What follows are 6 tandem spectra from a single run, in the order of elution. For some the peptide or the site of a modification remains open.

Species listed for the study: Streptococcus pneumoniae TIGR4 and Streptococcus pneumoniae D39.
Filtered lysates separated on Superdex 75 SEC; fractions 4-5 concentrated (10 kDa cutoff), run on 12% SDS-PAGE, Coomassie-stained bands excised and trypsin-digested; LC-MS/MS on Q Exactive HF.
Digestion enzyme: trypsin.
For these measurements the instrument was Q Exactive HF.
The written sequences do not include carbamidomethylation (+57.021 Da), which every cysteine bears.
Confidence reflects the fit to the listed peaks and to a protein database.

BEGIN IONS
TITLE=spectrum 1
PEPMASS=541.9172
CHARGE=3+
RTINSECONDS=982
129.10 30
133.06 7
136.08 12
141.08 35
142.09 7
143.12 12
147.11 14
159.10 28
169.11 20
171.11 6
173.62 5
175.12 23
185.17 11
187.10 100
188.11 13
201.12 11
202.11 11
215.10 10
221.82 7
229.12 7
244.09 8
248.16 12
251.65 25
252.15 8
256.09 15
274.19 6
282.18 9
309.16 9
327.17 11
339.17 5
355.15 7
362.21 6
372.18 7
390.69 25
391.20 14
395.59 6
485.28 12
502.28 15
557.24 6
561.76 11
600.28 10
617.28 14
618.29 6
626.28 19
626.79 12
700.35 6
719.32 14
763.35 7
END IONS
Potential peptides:
1. ADSVEVQDYDGNRR - 90%
Explained intensity: 29%; Order taken from the database: A1-D2, S3-V4, V6-D8, G11-R13
Peaks accounted for:
136.08: imm. Y
175.12: y1
251.65: y4++
256.09: b3-H2O
309.16: y5++
390.69: y6++
502.28: y4
561.76: y9++
600.28: y5-NH3
617.28: y10-H2O++
626.28: y10++
719.32: y12++
763.35: y6-NH3

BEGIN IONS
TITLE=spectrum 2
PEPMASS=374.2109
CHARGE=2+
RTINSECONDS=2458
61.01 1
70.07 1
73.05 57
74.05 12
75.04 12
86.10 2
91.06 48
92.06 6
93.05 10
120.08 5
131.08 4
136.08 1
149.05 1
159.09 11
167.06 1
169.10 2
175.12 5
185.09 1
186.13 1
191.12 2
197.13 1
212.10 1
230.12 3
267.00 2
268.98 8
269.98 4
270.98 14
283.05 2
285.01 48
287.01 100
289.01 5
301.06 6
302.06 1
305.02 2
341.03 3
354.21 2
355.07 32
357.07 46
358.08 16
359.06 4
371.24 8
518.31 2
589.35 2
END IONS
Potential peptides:
1. TGAFPVR - 90%
Explained intensity: 7%; Order taken from the database: T1-G2, P5-V6
Peaks accounted for:
70.07: imm. P
120.08: imm. F
131.08: a2
175.12: y1
212.10: b3-H2O
230.12: b3
354.21: y3-NH3
371.24: y3
518.31: y4
589.35: y5

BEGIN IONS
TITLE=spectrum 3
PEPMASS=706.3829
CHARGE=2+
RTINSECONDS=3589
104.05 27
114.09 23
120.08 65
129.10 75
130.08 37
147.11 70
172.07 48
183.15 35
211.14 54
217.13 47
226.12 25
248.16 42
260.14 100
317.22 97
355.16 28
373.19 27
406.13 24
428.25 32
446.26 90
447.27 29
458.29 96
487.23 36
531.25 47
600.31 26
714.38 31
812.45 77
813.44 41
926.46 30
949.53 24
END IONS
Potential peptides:
1. LPFQNPQEPLTK - 90%
Explained intensity: 46%; Order taken from the database: L1-P2, F3-N5, P6-E8, P9-L10
Peaks accounted for:
120.08: imm. F
129.10: y1-H2O
130.08: y1-NH3
147.11: y1
183.15: a2
211.14: b2
248.16: y2
355.16: internal PQE
458.29: y4
487.23: internal PFQN
600.31: b5
812.45: y7

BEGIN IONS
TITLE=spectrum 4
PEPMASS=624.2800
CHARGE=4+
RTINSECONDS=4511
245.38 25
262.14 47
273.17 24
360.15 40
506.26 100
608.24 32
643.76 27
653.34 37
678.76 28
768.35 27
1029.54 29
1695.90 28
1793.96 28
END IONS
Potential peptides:
1. FDHSDFDVHNAAEIQDFPFDK - 60%
Peaks accounted for:
262.14: y2
360.15: internal DFP
506.26: y4
653.34: y5
768.35: y6

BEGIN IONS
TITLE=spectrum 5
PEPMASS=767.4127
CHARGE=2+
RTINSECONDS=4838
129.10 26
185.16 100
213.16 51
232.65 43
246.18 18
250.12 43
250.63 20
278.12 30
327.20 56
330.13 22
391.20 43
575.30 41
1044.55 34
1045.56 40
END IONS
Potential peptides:
1. VINYLQEVAEEVK - 90%
Explained intensity: 85%; Order taken from the database: V1-I2, L5-V8, A9-E11, V12-K13
Peaks accounted for:
129.10: y1-H2O
185.16: a2
213.16: b2
246.18: y2
250.12: internal NY-CO
278.12: internal NY
327.20: b3
391.20: internal INY
575.30: y5
1044.55: y9
1045.56: y9 13C

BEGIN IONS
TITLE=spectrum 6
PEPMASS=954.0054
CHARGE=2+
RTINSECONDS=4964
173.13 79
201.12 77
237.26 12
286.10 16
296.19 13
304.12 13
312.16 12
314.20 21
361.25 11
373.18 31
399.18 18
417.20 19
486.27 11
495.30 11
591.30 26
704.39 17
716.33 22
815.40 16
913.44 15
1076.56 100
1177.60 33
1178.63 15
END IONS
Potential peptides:
1. SIISTDLTPFQIDDTLK - 90%
Explained intensity: 79%; Order taken from the database: S1-I2, S4-L7, P9-Q11, T15-K17
Peaks accounted for:
173.13: a2
201.12: b2
286.10: internal STD-H2O
296.19: b3-H2O
304.12: internal STD
314.20: b3
361.25: y3
417.20: internal ISTD
591.30: y5
704.39: y6
716.33: internal PFQIDD
815.40: y7-NH3
1076.56: y9
1177.60: y10